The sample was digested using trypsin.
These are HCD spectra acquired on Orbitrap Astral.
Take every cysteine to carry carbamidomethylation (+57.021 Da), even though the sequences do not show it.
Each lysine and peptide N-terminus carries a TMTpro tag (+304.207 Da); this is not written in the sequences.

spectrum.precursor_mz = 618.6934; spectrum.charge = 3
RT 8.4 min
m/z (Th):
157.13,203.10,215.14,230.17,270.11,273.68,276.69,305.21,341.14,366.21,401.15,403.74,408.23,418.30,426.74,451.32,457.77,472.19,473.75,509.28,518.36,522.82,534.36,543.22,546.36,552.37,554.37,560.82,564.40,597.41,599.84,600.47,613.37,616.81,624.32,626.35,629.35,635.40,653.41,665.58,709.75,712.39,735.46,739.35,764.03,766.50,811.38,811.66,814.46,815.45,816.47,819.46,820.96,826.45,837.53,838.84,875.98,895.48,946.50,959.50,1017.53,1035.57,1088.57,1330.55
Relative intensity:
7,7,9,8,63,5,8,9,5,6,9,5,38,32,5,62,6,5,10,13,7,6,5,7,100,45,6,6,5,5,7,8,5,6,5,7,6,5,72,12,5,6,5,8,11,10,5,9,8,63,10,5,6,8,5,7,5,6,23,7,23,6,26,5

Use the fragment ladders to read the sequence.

The precursor sits at m/z 618.6934 with charge 3+, so the neutral mass is 1853.058 Da.

y-ion series, C-terminus onward, starting at 19.018 (water plus a proton):
y1 451.32: +432.30 = K(+304.21)
y2 552.37: +101.05 = T
y3 653.41: +101.04 = T
y4 766.50: +113.09 = L/I
y5 837.53: +71.03 = A
End of the y ladder to MH+: 1016.54 = a gap that this step does not resolve

b series read N-terminus first; origin at a proton (1.007):
b1 418.30: +417.29 = L/I with the terminal +304.21
b2 546.36: +128.06 = Q
b? 815.45: +269.09 = a gap that this step does not resolve
b? 946.50: +131.05 = M
b? 1017.53: +71.03 = A
b? 1088.57: +71.04 = A

These singly charged ions give only part of the sequence: LQ[269.09 Da]MAALTTK. Mass does not tell L from I, so L stands for either.

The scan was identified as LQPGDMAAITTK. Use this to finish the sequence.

PGD weighs 269.101, for the gap of 269.09.
Calculated mass 1853.058 Da; observed 1853.058 Da.

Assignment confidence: confident
What each peak is: internal-TT = 203.10 | internal-IT = 215.14 | internal-PGD = 270.11 | y2 2+ = 276.69 | whole tag = 305.21 | internal-PGDM = 401.15 | b1 = 418.30 | y1 = 451.32 | internal-PGDMA = 472.19 | a2 = 518.36 | y2-H2O = 534.36 | internal-PGDMAA = 543.22 | b2 = 546.36 | y2 = 552.37 | y3-H2O = 635.40 | y3 = 653.41 | y4 = 766.50 | b5 = 815.45 | y5 = 837.53 | b6 = 946.50 | b7 = 1017.53 | b8 = 1088.57